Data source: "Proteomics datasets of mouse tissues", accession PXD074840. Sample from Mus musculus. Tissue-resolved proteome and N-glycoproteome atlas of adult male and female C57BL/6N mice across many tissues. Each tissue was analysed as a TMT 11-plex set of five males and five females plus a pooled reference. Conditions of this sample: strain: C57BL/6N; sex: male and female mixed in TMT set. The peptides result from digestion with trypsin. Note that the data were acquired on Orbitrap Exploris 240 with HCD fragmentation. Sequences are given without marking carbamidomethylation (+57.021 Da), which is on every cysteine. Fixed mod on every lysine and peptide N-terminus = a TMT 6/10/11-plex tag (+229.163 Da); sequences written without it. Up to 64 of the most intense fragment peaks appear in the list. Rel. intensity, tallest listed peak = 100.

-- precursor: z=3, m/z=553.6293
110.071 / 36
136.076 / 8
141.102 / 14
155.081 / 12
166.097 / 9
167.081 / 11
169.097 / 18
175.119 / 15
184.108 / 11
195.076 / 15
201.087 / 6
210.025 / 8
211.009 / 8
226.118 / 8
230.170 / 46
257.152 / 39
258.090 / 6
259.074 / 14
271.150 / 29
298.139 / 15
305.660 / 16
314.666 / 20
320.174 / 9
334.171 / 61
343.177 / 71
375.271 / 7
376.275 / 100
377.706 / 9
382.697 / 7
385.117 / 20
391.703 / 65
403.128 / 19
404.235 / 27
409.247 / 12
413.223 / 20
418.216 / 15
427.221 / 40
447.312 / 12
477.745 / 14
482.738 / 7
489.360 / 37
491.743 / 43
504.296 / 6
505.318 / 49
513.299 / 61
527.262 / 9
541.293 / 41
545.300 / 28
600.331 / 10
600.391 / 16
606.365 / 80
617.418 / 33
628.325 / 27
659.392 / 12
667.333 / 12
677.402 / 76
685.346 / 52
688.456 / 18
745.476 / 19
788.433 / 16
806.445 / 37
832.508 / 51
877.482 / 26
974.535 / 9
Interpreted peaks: y1+ = 376.275, y2+ = 505.318, y3+ = 606.365, y4+ = 677.402, y5+ = 806.445, y6+ = 877.482, y7+ = 974.535, b2+ = 404.235, b3+ = 541.293, b3++ = 271.150, b4+ = 628.325, b4++ = 314.666, b5+ = 685.346, b5++ = 343.177, b6++ = 391.703, b7++ = 427.221, b8++ = 491.743, b9++ = 527.262, y4-H2O+ = 659.392, y5-H2O+ = 788.433, b4-H2O++ = 305.660, b5-H2O+ = 667.333, b5-H2O++ = 334.171, b6-H2O++ = 382.697, b7-H2O++ = 418.216, b8-H2O++ = 482.738, a3+ = 513.299, a4+ = 600.331, int(PA-CO) = 141.102, int(GP) = 155.081, int(PA) = 169.097, int(AE) = 201.087, int(GPA) = 226.118, int(PAE) = 298.139, imm H = 110.071, tag ion = 230.170
Sequence: SSHSGPAEATEK (confidence 99%)
Formula: C64[13C]8H117N17[15N]2O25; Monoisotopic mass: 1657.8677 Da; Error: -1.0 ppm; Explained intensity: 71%; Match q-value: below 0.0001; Species: Mus musculus